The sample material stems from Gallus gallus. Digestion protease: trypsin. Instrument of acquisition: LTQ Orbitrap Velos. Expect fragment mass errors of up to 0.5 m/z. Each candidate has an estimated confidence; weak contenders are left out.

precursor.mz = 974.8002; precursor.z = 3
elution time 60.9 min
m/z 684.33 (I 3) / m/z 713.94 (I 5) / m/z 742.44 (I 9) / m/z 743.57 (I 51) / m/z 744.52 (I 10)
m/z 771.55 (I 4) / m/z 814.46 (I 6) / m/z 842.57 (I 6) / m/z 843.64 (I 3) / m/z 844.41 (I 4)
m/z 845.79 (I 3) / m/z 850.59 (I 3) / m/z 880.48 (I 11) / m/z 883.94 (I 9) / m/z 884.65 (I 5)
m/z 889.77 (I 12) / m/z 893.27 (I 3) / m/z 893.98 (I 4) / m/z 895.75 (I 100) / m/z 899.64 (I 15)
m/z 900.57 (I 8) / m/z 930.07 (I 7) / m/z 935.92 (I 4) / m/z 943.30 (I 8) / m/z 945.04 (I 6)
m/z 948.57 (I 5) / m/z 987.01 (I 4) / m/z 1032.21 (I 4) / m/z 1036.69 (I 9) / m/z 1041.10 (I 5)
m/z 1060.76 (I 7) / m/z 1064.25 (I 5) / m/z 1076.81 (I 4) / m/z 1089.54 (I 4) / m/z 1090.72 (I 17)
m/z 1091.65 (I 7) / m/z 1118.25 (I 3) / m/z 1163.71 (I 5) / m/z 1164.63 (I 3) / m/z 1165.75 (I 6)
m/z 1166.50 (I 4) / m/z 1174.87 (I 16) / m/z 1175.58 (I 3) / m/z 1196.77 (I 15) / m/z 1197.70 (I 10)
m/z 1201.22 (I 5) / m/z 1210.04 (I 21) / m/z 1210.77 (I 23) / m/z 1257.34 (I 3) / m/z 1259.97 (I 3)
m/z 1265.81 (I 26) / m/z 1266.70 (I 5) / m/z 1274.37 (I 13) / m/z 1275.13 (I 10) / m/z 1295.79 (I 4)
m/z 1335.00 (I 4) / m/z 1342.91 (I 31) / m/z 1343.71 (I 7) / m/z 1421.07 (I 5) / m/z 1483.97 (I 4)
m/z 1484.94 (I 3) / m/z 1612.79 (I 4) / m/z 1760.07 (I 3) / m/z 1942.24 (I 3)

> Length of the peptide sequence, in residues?
A total of 26 residues.

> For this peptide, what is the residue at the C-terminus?
Arginine, R.

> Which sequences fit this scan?
THHQANNFNVFEGMVC[Carbamidomethyl]HGVPVATISR [99%]

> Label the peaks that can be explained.
895.75	y24^3
743.57	y7
1342.91	y24^2
1265.81	b23-H2O^2 or y23-NH3^2
1210.04	y22^2
1090.72	b19^2
1174.87	y21^2
1196.77	y11
899.64	y9
1274.37	y23^2
889.77	y24-H2O^3
880.48	y16^2
1197.70	y11 M+1
744.52	y7 M+1
1036.69	y10
742.44	y14^2
900.57	y9 M+1
930.07	y17^2
1060.76	y19^2
842.57	y8
814.46	b14^2
1163.71	b10
1041.10	b18^2
713.94	y13^2
1295.79	y12
1612.79	y15
987.01	y18^2
1483.97	y14
1164.63	b10 M+1
1484.94	y14 M+1
1760.07	y16
843.64	y8 M+1